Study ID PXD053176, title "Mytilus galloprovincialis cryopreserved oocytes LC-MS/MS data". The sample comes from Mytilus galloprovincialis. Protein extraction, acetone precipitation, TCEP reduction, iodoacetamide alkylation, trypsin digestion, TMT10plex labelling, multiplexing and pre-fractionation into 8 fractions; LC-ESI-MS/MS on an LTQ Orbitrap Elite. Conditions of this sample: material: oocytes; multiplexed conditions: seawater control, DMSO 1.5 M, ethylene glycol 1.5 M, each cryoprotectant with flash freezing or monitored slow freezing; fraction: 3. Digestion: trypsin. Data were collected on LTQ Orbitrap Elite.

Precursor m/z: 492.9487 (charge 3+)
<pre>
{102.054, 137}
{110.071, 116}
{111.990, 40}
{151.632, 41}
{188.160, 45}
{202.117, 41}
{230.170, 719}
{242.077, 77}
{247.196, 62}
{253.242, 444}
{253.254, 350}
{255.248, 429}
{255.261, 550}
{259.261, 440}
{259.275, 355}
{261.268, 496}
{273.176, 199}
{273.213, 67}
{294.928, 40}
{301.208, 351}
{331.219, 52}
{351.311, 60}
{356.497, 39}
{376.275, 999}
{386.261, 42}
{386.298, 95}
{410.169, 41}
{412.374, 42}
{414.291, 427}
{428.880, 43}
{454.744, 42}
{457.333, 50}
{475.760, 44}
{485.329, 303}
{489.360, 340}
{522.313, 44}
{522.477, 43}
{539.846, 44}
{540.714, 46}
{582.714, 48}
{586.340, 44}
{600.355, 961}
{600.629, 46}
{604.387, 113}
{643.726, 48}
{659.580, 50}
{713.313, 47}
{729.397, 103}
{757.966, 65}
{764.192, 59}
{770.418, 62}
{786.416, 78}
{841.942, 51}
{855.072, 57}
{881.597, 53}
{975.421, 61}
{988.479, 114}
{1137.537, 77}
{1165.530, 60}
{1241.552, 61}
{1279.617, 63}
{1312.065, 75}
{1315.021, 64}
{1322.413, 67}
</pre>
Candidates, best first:
  [TMT6plex]-ALADEGSDIK[TMT6plex]	almost certain, 99%
Mods: a TMT 6/10/11-plex tag on the N-terminus and a TMT 6/10/11-plex tag on K10 | Intensity explained: 47% | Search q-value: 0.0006 | Precursor neutral mass: 1475.824 Da
Fragment assignments: 376.275: y1, 489.360: y2, 604.387: y3, 301.208: b1, 414.291: b2, 485.329: b3, 600.355: b4, 729.397: b5, 786.416: b6, 988.479: b8, 273.213: a1, 386.298: a2, 457.333: a3, 102.054: E immonium, 230.170: tag ion